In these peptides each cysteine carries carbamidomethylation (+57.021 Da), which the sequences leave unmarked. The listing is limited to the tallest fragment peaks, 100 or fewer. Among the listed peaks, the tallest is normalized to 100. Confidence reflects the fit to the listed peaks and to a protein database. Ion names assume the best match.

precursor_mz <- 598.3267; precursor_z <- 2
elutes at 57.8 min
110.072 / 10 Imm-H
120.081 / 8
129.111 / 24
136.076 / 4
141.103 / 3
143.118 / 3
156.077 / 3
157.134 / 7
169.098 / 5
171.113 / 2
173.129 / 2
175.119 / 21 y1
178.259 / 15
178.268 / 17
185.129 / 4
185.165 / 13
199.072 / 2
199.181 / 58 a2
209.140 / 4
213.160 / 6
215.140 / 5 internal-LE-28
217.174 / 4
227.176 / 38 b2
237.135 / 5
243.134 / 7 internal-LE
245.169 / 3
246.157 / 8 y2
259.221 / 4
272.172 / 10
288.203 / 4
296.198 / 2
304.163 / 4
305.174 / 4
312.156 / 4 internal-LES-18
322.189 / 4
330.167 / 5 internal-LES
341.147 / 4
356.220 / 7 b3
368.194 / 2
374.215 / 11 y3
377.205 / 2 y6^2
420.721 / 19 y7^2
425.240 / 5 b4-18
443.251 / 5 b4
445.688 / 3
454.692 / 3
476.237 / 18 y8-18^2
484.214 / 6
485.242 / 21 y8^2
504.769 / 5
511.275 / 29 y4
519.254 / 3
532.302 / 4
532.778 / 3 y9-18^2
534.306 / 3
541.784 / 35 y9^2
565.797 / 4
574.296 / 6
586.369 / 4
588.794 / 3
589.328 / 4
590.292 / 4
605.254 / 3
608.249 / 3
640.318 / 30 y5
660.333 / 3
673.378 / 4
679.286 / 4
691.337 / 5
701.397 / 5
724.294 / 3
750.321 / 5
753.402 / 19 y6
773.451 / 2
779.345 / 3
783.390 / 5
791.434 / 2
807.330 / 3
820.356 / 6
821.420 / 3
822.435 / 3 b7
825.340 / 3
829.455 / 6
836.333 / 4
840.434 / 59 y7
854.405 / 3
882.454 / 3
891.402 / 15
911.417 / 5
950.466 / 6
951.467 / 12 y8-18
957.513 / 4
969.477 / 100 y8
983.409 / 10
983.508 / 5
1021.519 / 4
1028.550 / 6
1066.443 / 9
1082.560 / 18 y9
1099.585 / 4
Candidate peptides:
  ILESLEHQAR (confident, 99%)
Formula: C51H86N16O17; Mass error: +2.6 ppm; Bond coverage: 9 of 9; From protein: Hypothetical conserved protein (RHE_CH01516, Q2KA17); Order not shown by the fragments: none

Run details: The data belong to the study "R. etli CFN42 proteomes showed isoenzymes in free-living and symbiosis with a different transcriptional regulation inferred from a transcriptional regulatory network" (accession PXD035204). The sample under study is from Rhizobium etli CFN 42. Sample conditions: strain: CFN42; material: free-living cells; setting: free-living culture; time: 6 h growth; medium: minimal medium with ammonium chloride and succinate. Proteins were cut into peptides with trypsin. Spectra from LTQ, fragmentation method HCD.